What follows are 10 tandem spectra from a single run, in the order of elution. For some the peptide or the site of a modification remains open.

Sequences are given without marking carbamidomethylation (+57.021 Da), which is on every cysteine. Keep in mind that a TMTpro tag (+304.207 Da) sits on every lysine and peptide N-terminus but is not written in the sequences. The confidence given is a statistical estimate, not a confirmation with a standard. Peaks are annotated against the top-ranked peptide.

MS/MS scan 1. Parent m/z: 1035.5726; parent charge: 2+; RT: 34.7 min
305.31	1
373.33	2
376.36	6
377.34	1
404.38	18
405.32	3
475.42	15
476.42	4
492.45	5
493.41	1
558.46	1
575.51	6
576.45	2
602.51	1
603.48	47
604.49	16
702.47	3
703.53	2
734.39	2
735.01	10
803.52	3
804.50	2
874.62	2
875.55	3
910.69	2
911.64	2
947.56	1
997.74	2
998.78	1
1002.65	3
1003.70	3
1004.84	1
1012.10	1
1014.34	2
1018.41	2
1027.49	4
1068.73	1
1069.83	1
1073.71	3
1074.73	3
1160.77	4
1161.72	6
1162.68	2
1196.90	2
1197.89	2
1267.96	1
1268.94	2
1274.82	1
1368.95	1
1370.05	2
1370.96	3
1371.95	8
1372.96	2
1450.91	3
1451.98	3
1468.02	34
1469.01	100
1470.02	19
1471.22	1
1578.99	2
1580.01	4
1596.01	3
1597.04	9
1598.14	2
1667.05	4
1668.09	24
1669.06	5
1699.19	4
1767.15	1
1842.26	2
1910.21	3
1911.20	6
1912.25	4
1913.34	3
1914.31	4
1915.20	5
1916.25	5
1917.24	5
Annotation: [(373.33, "y3 +PTR"), (558.46, "y5 +GQ"), (702.47, "y7 +GS"), (803.52, "y8 +T"), (874.62, "y9 +A"), (1002.65, "y10 +Q"), (1073.71, "y11 +A"), (1160.77, "y12 +S"), (1370.96, "y14 +PL"), (1468.02, "y15 +P"), (1596.01, "y16 +Q"), (1667.05, "y17 +A"), (404.38, "b1 +V"), (475.42, "b2 +A"), (603.48, "b3 +Q"), (910.69, "b6 +PPL"), (997.74, "b7 +S"), (1068.73, "b8 +A"), (1368.95, "b11 +QAT"), (1450.91, "y15-NH3"), (376.36, "a1"), (575.51, "a3"), (405.32, "b1 isotope"), (476.42, "b2 isotope"), (604.49, "b3 isotope"), (703.53, "y7 isotope"), (1451.98, "y15-NH3 isotope")]
First choice: VAQPPLSAQATGSGQPTR
Conf.: confident
Modified residues: only the fixed ones
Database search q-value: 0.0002
Protein's organism: Homo sapiens
Precursor neutral mass: 2069.131 Da
Residues the ladder does not order: P5-L6, G12-S13, G14-Q15, P16-R18

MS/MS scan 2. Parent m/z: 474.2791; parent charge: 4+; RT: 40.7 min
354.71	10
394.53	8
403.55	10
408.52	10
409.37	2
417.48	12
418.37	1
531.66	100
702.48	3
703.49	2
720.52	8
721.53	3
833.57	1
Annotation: [(833.57, "y4"), (417.48, "y4²⁺"), (531.66, "b7²⁺")]
First choice: MPVANPFPKER
Conf.: tentative
Precursor neutral mass: 1893.087 Da

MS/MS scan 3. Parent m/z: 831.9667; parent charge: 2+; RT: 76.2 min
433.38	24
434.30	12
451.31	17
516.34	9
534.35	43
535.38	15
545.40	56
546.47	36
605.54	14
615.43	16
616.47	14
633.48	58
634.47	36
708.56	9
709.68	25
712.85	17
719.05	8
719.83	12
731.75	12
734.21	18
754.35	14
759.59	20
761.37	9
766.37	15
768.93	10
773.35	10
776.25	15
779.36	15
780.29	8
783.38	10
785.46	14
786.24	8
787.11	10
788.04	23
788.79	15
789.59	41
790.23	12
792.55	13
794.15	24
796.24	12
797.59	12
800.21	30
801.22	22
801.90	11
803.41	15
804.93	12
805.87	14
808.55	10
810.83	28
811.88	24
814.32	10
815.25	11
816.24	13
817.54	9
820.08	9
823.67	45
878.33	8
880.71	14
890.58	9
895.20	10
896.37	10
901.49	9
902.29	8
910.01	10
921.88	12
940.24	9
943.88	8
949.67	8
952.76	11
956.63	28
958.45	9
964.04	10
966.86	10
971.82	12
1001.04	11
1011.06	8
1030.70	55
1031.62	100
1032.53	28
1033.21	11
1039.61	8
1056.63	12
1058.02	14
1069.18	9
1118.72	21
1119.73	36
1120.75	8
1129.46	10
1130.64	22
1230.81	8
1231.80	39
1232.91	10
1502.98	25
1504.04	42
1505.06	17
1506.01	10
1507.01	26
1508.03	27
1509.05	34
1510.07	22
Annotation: [(545.40, "y5"), (1030.70, "y9"), (1230.81, "y11 +TV"), (433.38, "b1 +Q"), (534.35, "b2 +T"), (633.48, "b3 +V"), (890.58, "b5 +PC"), (1118.72, "b7 +LD"), (1231.80, "b8 +I"), (516.34, "b2-H2O"), (615.43, "b3-H2O"), (605.54, "a3"), (535.38, "b2 isotope"), (1232.91, "b8 isotope")]
First choice: QTVPCLDIVTGR
Conf.: confident
Modified residues: only the fixed ones
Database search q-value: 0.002
Protein's organism: Homo sapiens
Precursor neutral mass: 1661.919 Da
Residues the ladder does not order: P4-C5, L6-D7, V9-R12

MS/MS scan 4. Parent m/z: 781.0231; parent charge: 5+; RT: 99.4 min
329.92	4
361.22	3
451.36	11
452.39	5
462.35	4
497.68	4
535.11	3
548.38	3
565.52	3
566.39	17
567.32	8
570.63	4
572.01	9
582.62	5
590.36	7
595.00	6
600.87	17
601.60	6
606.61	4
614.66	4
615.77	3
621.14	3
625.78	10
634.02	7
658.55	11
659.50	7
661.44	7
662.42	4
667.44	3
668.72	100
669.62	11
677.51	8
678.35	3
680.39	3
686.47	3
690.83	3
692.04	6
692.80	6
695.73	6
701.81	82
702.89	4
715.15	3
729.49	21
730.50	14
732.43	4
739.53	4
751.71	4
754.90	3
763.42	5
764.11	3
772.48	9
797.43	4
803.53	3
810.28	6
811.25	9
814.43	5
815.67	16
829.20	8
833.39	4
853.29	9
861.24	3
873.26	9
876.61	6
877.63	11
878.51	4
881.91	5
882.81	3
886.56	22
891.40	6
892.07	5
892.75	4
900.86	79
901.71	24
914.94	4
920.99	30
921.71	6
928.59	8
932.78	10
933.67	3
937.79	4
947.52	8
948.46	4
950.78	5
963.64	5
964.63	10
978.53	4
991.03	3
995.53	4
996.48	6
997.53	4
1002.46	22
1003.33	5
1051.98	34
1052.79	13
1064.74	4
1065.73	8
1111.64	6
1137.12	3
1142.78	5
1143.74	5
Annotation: [(361.22, "y2 +WR"), (462.35, "y3 +T"), (590.36, "y4 +Q"), (661.44, "y5 +A"), (732.43, "y6 +A"), (803.53, "y7 +A"), (572.01, "y10²⁺ +PLE"), (900.86, "y13²⁺ +PKQ"), (815.67, "b11²⁺"), (873.26, "b12²⁺ +D"), (668.72, "b14³⁺ +EE"), (1051.98, "b15²⁺ +V"), (701.81, "b15³⁺"), (667.44, "a3")]
First choice: RPHNAIFVNFEDEEVPKQPLEAAAQTWR
Conf.: confident
Modified residues: only the fixed ones
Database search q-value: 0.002
Protein's organism: Homo sapiens
Precursor neutral mass: 3900.079 Da
Residues the ladder does not order: R1-E11, P16-Q18, P19-E21, W27-R28

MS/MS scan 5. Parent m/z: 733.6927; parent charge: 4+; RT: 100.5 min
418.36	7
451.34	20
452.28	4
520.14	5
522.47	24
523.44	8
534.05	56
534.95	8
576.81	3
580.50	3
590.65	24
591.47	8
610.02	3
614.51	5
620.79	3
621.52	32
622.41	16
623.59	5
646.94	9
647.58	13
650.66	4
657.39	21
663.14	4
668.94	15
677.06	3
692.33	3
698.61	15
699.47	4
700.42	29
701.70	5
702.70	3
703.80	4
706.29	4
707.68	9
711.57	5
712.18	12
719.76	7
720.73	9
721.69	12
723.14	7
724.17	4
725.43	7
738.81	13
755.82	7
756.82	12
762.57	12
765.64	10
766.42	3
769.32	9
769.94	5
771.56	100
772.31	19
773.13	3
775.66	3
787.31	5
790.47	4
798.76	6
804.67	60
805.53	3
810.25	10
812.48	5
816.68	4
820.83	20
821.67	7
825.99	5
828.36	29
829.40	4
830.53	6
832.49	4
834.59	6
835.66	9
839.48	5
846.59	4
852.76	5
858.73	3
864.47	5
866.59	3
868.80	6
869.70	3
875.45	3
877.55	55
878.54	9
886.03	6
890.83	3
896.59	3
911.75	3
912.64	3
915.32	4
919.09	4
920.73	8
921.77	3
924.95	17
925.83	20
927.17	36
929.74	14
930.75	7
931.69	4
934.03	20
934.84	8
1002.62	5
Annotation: [(451.34, "y1 +K"), (522.47, "y2 +A"), (621.52, "y3 +V"), (720.73, "y4 +V"), (834.59, "y5 +N"), (698.61, "y7²⁺ +KE"), (820.83, "y9²⁺ +ED"), (934.03, "y11²⁺ +IL"), (418.36, "b1 +L"), (614.51, "b3 +PV"), (830.53, "b5 +ES"), (929.74, "b6 +V"), (534.05, "b7²⁺ +H"), (590.65, "b8²⁺ +I"), (646.94, "b9²⁺ +L"), (769.32, "b11²⁺ +ED"), (657.39, "b12³⁺ +K"), (700.42, "b13³⁺ +E"), (771.56, "b15³⁺ +NV"), (452.28, "y1 isotope"), (523.44, "y2 isotope"), (622.41, "y3 isotope"), (930.75, "b6 isotope")]
First choice: LPVESVHILEDKENVVAK
Conf.: confident
Modified residues: only the fixed ones
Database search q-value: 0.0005
Protein's organism: Homo sapiens
Precursor neutral mass: 2930.742 Da
Residues the ladder does not order: P2-V3, E4-S5, E10-D11

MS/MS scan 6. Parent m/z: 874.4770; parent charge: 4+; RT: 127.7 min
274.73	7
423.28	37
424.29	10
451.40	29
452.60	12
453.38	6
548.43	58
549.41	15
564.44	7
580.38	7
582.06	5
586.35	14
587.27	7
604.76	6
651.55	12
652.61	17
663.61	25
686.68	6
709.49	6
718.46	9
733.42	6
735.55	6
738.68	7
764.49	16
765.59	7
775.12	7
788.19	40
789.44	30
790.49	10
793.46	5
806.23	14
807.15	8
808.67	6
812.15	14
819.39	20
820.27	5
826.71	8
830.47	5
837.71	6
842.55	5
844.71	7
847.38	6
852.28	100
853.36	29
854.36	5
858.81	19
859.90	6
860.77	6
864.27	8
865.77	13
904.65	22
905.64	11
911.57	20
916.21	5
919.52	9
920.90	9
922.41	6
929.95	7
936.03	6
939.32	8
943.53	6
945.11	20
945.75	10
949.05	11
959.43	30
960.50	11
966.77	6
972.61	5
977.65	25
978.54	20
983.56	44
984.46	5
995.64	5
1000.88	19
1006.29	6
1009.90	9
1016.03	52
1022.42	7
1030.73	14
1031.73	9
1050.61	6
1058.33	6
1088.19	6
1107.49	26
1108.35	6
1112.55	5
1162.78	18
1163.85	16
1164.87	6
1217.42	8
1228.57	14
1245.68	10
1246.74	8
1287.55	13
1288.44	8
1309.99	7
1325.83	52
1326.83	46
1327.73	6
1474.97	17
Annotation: [(451.40, "y1 +K"), (564.44, "y2 +L"), (651.55, "y3 +S"), (904.65, "y6 +PGV"), (652.61, "y10²⁺"), (1030.73, "y17²⁺"), (548.43, "b3 +GSV"), (793.46, "b6 +SAS"), (922.41, "b7 +E"), (1050.61, "b8 +Q"), (1107.49, "b9 +G"), (1217.42, "b21²⁺"), (1287.55, "y22²⁺ or b23-H2O²⁺"), (549.41, "b3 isotope"), (905.64, "y6 isotope"), (1108.35, "b9 isotope")]
First choice: GSVSASEQGTLNPTAQDPFQLSAPGVSLK
Conf.: fairly confident
Modified residues: only the fixed ones
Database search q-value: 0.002
Protein's organism: Homo sapiens
Precursor neutral mass: 3493.879 Da
Residues the ladder does not order: G1-V3, S4-S6, T10-N12, P13-F19, Q20-L21, S22-A23, P24-V26

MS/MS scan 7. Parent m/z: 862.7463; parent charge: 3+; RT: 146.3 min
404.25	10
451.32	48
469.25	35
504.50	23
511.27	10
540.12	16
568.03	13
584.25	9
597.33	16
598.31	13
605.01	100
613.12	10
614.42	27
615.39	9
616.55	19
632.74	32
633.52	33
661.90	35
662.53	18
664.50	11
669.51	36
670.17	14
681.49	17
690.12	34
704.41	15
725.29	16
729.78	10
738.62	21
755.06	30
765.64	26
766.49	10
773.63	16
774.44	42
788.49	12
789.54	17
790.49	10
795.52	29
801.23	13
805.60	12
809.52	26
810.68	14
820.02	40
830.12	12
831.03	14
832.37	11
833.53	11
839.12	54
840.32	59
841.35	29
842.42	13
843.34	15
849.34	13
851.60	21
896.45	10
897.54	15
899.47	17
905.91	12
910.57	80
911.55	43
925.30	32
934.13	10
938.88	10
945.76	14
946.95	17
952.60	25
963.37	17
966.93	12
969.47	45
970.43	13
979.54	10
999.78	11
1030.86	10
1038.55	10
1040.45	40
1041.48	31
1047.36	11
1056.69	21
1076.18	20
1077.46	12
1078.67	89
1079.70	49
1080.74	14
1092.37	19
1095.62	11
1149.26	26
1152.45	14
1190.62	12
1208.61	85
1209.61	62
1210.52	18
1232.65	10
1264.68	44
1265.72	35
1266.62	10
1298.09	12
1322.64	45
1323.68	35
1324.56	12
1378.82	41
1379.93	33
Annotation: [(597.33, "y4"), (725.29, "y5 +Q"), (840.32, "y6 +D"), (969.47, "y7 +E"), (1040.45, "y8 +A"), (1208.61, "y10 +PA"), (605.01, "y10²⁺"), (1322.64, "y11 +N"), (661.90, "y11²⁺"), (755.06, "y12²⁺ +W"), (839.12, "y14²⁺ +PA"), (896.45, "y15²⁺ +D"), (664.50, "b3 +VFL"), (795.52, "b4 +M"), (910.57, "b5 +D"), (1078.67, "b7 +PA"), (1264.68, "b8 +W"), (1378.82, "b9 +N"), (690.12, "b9²⁺"), (738.62, "b10²⁺ +P"), (809.52, "b12²⁺ +AA"), (1149.26, "b17²⁺"), (841.35, "y6 isotope"), (911.55, "b5 isotope"), (970.43, "y7 isotope"), (1041.48, "y8 isotope"), (1079.70, "b7 isotope"), (1209.61, "y10 isotope"), (1265.72, "b8 isotope"), (1323.68, "y11 isotope"), (1379.93, "b9 isotope")]
First choice: VFLMDPAWNPAAEDQCFDR
Conf.: confident
Modified residues: only the fixed ones
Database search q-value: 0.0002
Protein's organism: Homo sapiens
Precursor neutral mass: 2585.217 Da
Residues the ladder does not order: V1-L3, P6-A7, C16-F17, D18-R19

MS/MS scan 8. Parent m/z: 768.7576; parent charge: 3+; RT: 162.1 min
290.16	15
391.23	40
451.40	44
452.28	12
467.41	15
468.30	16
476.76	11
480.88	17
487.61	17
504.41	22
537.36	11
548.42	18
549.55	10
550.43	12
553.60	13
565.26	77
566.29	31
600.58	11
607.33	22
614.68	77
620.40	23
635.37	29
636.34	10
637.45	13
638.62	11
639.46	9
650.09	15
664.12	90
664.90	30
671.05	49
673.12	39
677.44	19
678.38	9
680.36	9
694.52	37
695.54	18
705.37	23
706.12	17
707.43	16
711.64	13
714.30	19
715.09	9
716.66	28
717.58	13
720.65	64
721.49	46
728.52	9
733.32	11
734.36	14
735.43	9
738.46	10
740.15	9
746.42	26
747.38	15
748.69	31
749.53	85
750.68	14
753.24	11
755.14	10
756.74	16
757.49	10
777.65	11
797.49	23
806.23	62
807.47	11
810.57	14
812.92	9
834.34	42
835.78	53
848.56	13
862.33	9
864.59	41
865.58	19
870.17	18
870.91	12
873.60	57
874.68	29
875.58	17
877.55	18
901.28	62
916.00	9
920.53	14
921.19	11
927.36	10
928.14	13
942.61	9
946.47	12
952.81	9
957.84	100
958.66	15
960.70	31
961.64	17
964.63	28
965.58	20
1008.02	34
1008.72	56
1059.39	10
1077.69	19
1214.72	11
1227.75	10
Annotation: [(290.16, "y2 +DR"), (391.23, "y3 +T"), (504.41, "y4 +L"), (635.37, "y5 +M"), (877.55, "y7 +LE"), (964.63, "y8 +S"), (1077.69, "y9 +L"), (673.12, "y12²⁺ +PAV"), (716.66, "y13²⁺ +S"), (620.40, "b3 +LSD"), (873.60, "b6 +PGV"), (960.70, "b7 +S"), (565.26, "b9²⁺ +PA"), (1227.75, "b10 +V"), (614.68, "b10²⁺"), (671.05, "b11²⁺ +L"), (835.78, "b14²⁺ +SLE"), (901.28, "b15²⁺ +M"), (957.84, "b16²⁺ +L"), (1008.02, "b17²⁺ +T"), (942.61, "b7-H2O"), (746.42, "y6-H2O or a5"), (636.34, "y5 isotope"), (874.68, "b6 isotope"), (961.64, "b7 isotope"), (965.58, "y8 isotope")]
First choice: LSDPGVSPAVLSLEMLTDR
Conf.: confident
Modified residues: only the fixed ones
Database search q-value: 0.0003
Protein's organism: Homo sapiens
Precursor neutral mass: 2303.251 Da
Residues the ladder does not order: L1-D3, P4-V6, P8-A9, L13-E14, D18-R19

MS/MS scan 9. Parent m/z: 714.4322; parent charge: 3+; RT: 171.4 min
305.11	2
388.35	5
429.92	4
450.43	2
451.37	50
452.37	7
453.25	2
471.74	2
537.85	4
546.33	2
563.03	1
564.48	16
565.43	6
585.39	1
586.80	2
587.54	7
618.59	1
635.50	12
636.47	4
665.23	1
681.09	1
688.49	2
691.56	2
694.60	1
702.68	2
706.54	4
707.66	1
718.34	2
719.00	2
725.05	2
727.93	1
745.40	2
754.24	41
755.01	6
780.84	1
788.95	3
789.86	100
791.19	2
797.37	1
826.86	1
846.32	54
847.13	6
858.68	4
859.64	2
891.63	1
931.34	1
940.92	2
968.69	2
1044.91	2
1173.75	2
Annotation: [(451.37, "y1 +K"), (564.48, "y2 +L"), (635.50, "y3 +A"), (706.54, "y4 +A"), (858.68, "b5"), (537.85, "b7²⁺ +TD"), (1173.75, "b8 +V"), (587.54, "b8²⁺"), (754.24, "b11²⁺ +DFA"), (789.86, "b12²⁺ +A"), (846.32, "b13²⁺ +L"), (452.37, "y1 isotope"), (565.43, "y2 isotope"), (636.47, "y3 isotope"), (707.66, "y4 isotope"), (859.64, "b5 isotope")]
First choice: VLVEITDVDFAALK
Conf.: confident
Modified residues: only the fixed ones
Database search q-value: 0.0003
Protein's organism: Homo sapiens
Precursor neutral mass: 2140.275 Da
Residues the ladder does not order: V1-I5, T6-D7, D9-F10

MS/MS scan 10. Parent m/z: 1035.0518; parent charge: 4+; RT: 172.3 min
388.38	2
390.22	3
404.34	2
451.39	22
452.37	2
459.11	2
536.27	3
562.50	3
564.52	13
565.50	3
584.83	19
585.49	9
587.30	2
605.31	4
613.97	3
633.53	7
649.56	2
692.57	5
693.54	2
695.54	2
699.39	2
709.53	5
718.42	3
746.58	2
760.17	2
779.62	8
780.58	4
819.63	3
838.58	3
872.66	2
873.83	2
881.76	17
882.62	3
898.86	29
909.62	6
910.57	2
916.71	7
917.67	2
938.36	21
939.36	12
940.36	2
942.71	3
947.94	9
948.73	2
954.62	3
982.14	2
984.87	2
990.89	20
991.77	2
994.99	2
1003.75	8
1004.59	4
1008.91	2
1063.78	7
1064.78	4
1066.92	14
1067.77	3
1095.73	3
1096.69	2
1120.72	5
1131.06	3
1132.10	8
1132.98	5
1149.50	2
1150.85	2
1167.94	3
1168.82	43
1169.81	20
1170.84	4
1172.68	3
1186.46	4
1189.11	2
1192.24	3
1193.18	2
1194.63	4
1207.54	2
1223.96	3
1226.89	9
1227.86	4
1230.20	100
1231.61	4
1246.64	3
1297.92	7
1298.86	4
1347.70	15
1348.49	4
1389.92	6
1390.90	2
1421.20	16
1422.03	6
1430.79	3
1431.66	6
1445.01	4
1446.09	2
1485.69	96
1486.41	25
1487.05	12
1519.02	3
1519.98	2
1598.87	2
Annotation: [(451.39, "y1 +K"), (564.52, "y2 +I"), (692.57, "y3 +Q"), (779.62, "y4 +S"), (942.71, "y5 +Y"), (1168.82, "y7 +PE"), (584.83, "y7²⁺"), (1297.92, "y8 +E"), (1445.01, "y9 +F"), (404.34, "b1 +V"), (746.58, "b4 +IND"), (916.71, "b6 +GL"), (1063.78, "b7 +F"), (1226.89, "b8 +Y"), (1389.92, "b9 +Y"), (1519.02, "b10 +E"), (881.76, "b12²⁺ +QD"), (938.36, "b13²⁺ +L"), (1066.92, "b15²⁺ +WA"), (1347.70, "b17²⁺ +EK"), (1421.20, "b18²⁺ +F"), (1485.69, "b19²⁺ +E"), (452.37, "y1 isotope"), (565.50, "y2 isotope"), (693.54, "y3 isotope"), (780.58, "y4 isotope"), (917.67, "b6 isotope"), (1064.78, "b7 isotope"), (1169.81, "y7 isotope"), (1227.86, "b8 isotope"), (1298.86, "y8 isotope"), (1390.90, "b9 isotope"), (1446.09, "y9 isotope"), (1519.98, "b10 isotope")]
First choice: VINDGLFYYEQDLWAEKFEPEYSQIK
Conf.: confident
Modified residues: only the fixed ones
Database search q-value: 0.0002
Protein's organism: Homo sapiens
Precursor neutral mass: 4136.178 Da
Residues the ladder does not order: I2-D4, G5-L6, Q11-D12, W14-A15, E16-K17, P20-E21

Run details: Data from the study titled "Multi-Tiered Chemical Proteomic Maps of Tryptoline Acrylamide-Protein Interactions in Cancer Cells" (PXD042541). Sampled organism(s): Homo sapiens. Experimental condition: strain: Ramos; material: cells. Proteolytic enzyme: trypsin. Fragmented by CID. Expect fragment mass errors of up to 0.5 m/z.